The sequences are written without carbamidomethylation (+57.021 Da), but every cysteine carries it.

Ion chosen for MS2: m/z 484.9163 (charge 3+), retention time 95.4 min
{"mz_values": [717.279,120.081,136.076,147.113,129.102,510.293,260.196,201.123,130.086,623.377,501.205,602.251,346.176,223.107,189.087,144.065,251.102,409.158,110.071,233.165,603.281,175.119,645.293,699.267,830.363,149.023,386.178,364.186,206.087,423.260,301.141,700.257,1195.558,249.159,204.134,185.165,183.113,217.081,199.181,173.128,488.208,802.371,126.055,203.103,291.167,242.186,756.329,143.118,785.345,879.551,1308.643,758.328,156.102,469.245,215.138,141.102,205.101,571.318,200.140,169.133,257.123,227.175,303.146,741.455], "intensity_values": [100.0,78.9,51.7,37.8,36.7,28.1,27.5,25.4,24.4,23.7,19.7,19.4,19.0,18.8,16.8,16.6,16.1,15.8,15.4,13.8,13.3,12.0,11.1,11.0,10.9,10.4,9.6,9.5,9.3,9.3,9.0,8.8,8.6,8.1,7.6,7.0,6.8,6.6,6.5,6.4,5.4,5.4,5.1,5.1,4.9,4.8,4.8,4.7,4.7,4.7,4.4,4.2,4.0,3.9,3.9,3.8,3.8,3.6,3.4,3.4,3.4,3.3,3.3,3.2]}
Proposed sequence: DTDRNDIISYLK
Confidence in the match: 99%
Other candidates: none close
Mods: none | Chemical formula: C62H101N17O23 | Calculated mass: 1451.7256 Da | Precursor error: +1.0 ppm | Intensity explained: 64% | Cleavages seen: 9 of 11 | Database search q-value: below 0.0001 | From protein: Cytochrome c-like protein (Q15EU2) | Species: Schistosoma mansoni | Stretches of unproven order: D1-T2, D3-R4
Interpreted peaks: 147.113 (y1) | 260.196 (y2) | 423.260 (y3) | 510.293 (y4) | 623.377 (y5) | 217.081 (b2) | 488.208 (b4) | 602.251 (b5) | 717.279 (b6) | 830.363 (b7) | 129.102 (y1-H2O) | 130.086 (y1-NH3) | 242.186 (y2-H2O) | 699.267 (b6-H2O) | 700.257 (b6-NH3) | 189.087 (a2) | 802.371 (a7) | 173.128 (int IS-CO) | 183.113 (int IS-H2O) | 199.181 (int II-CO) | 201.123 (int IS) | 223.107 (int SY-CO) | 227.175 (int II) | 251.102 (int SY) | 346.176 (int ISY-H2O) | 364.186 (int ISY) | 386.178 (int DRN) | 501.205 (int DRND) | 136.076 (imm. Y)

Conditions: Taxonomy: Schistosoma mansoni. Conditions of this sample: material: male head; time: adult, 45 days after mouse infection; sex: male. Digestion enzyme: trypsin.